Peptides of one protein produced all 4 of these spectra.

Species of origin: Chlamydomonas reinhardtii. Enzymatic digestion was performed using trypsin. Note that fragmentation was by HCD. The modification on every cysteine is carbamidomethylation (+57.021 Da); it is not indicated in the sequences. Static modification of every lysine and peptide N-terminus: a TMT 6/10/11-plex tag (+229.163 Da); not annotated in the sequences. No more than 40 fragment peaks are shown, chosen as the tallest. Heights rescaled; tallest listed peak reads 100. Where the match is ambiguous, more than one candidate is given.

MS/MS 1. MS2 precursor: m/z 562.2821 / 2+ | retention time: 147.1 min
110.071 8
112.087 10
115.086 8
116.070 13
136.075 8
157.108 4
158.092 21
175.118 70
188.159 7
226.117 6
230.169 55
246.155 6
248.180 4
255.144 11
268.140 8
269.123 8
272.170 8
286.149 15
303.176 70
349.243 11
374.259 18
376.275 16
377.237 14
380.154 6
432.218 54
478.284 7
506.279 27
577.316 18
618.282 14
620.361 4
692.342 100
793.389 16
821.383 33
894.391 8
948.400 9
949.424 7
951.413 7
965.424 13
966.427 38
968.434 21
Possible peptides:
1) FEADEQR - very strong, 99%
Annotation:
| m/z | ion |
|---|---|
| 692.342 | b4 |
| 303.176 | y2 |
| 175.118 | y1 |
| 230.169 | intact tag |
| 432.218 | y3 |
| 821.383 | b5 |
| 506.279 | b2 |
| 158.092 | y1-NH3 |
| 577.316 | b3 |
| 793.389 | a5 |
| 286.149 | y2-NH3 |
| 618.282 | y5 |
| 377.237 | b1 |
| 349.243 | a1 |
| 112.087 | imm. R-NH3 |
| 478.284 | a2 |
| 157.108 | y1-H2O |

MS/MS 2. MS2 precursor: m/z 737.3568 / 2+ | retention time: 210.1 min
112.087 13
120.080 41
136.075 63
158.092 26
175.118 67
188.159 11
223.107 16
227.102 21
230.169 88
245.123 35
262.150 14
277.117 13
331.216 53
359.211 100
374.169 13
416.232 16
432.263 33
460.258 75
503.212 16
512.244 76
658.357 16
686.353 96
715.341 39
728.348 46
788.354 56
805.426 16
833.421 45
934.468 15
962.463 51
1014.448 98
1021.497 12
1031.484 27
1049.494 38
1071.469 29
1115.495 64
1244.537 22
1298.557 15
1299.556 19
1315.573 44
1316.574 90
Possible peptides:
1) ETPEFESYSR - very strong, 99%
Annotation:
| m/z | ion |
|---|---|
| 359.211 | b1 |
| 1014.448 | y8 |
| 686.353 | b4 |
| 230.169 | intact tag |
| 512.244 | y4 |
| 460.258 | b2 |
| 175.118 | y1 |
| 1115.495 | y9 |
| 136.075 | imm. Y |
| 788.354 | y6 |
| 331.216 | a1 |
| 962.463 | b6 |
| 728.348 | p-H2O^2+ |
| 833.421 | b5 |
| 120.080 | imm. F |
| 1049.494 | b7 |
| 245.123 | y2-NH3 |
| 432.263 | a2 |
| 1031.484 | b7-H2O |
| 158.092 | y1-NH3 |
| 227.102 | internal PE |
| 805.426 | a5 |
| 503.212 | internal PEFE |
| 658.357 | a4 |
| 934.468 | a6 |
| 262.150 | y2 |
| 374.169 | internal PEF |
| 112.087 | imm. R-NH3 |
| 277.117 | internal EF |
| 1021.497 | a7 |

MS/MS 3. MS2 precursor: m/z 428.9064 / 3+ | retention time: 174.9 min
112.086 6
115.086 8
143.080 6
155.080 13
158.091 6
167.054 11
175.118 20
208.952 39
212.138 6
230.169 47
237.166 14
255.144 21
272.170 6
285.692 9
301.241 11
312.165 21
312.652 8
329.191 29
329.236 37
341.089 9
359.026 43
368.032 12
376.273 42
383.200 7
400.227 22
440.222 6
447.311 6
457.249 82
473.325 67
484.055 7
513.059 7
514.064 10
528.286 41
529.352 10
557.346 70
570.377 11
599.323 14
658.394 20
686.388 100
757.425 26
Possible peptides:
1) VVEEAAGAGPR - strong, 90%
Annotation:
| m/z | ion |
|---|---|
| 686.388 | b4 |
| 457.249 | y5 |
| 557.346 | b3 |
| 230.169 | intact tag |
| 528.286 | y6 |
| 329.236 | b1 |
| 329.191 | y3 |
| 757.425 | b5 |
| 400.227 | y4 |
| 255.144 | y2-NH3 |
| 312.165 | y3-NH3 |
| 658.394 | a4 |
| 175.118 | y1 |
| 599.323 | y7 |
| 155.080 | internal GP |
| 301.241 | a1 |
| 529.352 | a3 |
| 115.086 | internal AA-CO |
| 383.200 | y4-NH3 |
| 272.170 | y2 |
| 440.222 | y5-NH3 |
| 143.080 | internal AA |
| 158.091 | y1-NH3 |
| 112.086 | imm. R-NH3 |

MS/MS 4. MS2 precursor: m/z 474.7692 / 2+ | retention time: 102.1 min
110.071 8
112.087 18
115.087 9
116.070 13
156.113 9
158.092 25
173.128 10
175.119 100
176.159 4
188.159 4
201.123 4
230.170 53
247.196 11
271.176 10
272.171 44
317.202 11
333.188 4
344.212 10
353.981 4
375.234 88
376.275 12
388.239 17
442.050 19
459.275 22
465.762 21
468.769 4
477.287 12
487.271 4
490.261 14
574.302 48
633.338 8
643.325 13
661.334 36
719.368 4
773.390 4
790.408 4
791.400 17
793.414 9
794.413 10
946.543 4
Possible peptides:
1) SAADSLR - very strong, 99%
Annotation:
| m/z | ion |
|---|---|
| 175.119 | y1 |
| 375.234 | y3 |
| 230.170 | intact tag |
| 574.302 | b4 |
| 661.334 | b5 |
| 158.092 | y1-NH3 |
| 459.275 | b3 |
| 465.762 | p-H2O^2+ |
| 112.087 | imm. R-NH3 |
| 388.239 | b2 |
| 490.261 | y4 |
| 643.325 | b5-H2O |
| 317.202 | b1 |
| 173.128 | internal SL-CO |
| 271.176 | y2-NH3 |
| 633.338 | a5 |
| 201.123 | internal SL |

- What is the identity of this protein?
  IQCH-like ATP-grasp domain-containing protein (CHLRE_10g440950v5, A0A2K3DAH7).

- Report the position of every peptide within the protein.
  ETPEFESYSR (334-343), FEADEQR (817-823), VVEEAAGAGPR (872-882), SAADSLR (883-889).

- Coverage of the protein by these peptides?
  In residues: 35 of 1277, or 3%.